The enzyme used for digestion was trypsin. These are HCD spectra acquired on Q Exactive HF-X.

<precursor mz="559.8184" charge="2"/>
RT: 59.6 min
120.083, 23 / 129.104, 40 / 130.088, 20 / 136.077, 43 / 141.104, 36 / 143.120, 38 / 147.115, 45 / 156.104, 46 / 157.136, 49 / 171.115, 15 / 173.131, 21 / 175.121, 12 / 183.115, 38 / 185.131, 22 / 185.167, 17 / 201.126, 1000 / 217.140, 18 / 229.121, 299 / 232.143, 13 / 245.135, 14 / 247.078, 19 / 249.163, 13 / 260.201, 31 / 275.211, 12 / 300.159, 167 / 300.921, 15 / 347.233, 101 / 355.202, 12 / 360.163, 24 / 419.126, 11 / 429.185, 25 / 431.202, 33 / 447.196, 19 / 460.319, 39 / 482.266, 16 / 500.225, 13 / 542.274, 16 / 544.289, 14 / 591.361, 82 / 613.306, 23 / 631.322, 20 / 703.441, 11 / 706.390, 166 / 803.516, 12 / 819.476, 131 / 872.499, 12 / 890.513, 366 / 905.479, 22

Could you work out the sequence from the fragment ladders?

The neutral mass of the precursor (m/z 559.8184, 2+) is 1117.622 Da.

The y-ion series, read from the C-terminus, with a start of 19.018 (water plus a proton):
y1 147.115: +128.097 = K
y2 260.201: +113.086 = L/I
y3 347.233: +87.032 = S
y4 460.319: +113.086 = L/I
y5 591.361: +131.042 = M
y6 706.390: +115.029 = D
y7 819.476: +113.086 = L/I
y8 890.513: +71.037 = A
From the end of the y ladder to the whole peptide (MH+): 228.12 = perhaps D + L/I, or E + V (order unknown)

Here is the b series, read from the N-terminus and starting from a proton (1.007):
b2 229.121: +228.114 = perhaps D + L/I, or E + V (order unknown)
b3 300.159: +71.038 = A

Partial sequence: <228.114>ALDMLSLK. L stands for leucine or isoleucine, which have the same mass.

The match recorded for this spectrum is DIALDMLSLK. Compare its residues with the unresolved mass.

228.114 = DI (calculated 228.111)
Its calculated mass is 1117.605 Da, and the precursor gives 1117.622.

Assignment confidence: firm
What each peak is: y1-18 (129.10), y1-17 (130.09), y1 (147.12), int. IA-28 (157.14), int. IA (185.13), a2 (201.13), int. ML-28 (217.14), b2 (229.12), int. ML (245.14), int. DM (247.08), y2 (260.20), b3 (300.16), y3 (347.23), int. LDM (360.16), int. ALDM (431.20), int. DMLS (447.20), y4 (460.32), y5 (591.36), y6 (706.39), y7 (819.48), y8-18 (872.50), y8 (890.51)